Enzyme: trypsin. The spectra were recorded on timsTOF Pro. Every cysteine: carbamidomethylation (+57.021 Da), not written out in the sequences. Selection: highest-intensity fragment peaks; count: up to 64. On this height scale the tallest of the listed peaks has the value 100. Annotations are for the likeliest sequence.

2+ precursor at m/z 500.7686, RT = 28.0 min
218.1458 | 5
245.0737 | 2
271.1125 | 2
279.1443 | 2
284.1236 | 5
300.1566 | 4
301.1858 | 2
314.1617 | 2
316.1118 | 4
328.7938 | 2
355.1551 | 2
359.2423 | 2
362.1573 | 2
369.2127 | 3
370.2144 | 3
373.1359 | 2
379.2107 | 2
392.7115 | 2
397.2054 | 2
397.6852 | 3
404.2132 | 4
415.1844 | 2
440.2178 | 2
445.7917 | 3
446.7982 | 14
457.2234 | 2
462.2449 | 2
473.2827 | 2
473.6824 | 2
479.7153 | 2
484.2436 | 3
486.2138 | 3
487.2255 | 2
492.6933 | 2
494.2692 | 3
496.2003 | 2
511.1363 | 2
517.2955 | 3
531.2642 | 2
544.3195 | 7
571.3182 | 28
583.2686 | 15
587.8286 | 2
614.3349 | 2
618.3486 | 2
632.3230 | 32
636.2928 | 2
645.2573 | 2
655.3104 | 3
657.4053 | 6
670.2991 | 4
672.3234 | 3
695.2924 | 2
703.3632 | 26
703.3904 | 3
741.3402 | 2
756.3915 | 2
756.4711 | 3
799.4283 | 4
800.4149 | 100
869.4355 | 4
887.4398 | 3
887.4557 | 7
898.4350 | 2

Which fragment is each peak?
  218.1458 y2
  404.2132 y4
  517.2955 y5
  632.3230 y6
  703.3632 y7
  800.4149 y8
  887.4398 y9
  369.2127 b4
  484.2436 b5
  869.4355 y9-18
  284.1236 internal PAD
  300.1566 internal ADL
  397.2054 internal PADL
  415.1844 internal DLAD
  583.2686 internal PADLAD

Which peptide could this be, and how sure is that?
LSPADLADAK
Confidence: high
Runners-up: -
Probable second peptide in the scan: AEDIPDLAR [z=2] - b3 316.1118, y3 359.2423, y5 571.3182, y7 799.4283